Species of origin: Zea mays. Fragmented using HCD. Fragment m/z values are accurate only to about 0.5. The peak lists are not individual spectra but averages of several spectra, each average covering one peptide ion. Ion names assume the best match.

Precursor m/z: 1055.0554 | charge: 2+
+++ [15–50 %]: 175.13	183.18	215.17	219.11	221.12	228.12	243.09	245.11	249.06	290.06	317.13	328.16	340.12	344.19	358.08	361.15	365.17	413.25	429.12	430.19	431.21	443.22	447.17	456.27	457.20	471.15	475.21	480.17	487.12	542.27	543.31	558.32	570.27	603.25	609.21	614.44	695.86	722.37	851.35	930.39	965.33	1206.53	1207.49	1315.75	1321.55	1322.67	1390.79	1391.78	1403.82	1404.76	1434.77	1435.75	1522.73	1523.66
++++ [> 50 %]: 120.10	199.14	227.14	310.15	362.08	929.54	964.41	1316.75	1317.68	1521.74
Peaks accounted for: Imm-F at 120.10; a2+ at 199.14; b2+ at 227.14; b3-H2O+ at 310.15; b3+ at 328.16; y3+ at 365.17; b4-H2O+ at 457.20; b4+ at 475.21; y4+ at 480.17; b5-H2O+ at 570.27; y5+ at 609.21; y6+ at 722.37; y7+ at 851.35; y8+ at 964.41; y8+ M+1 at 965.33; y10+ at 1206.53; y10+ M+1 at 1207.49; y11+ at 1321.55; y11+ M+1 at 1322.67; y12+ at 1434.77; y12+ M+1 at 1435.75; y13+ at 1521.74; y13+ M+1 at 1522.73
Proposed sequence: ILTFLSLDEILELEDSMK
How sure: near certain
Intensity explained: 43%
Order not shown by the fragments: E9-I10, S16-K18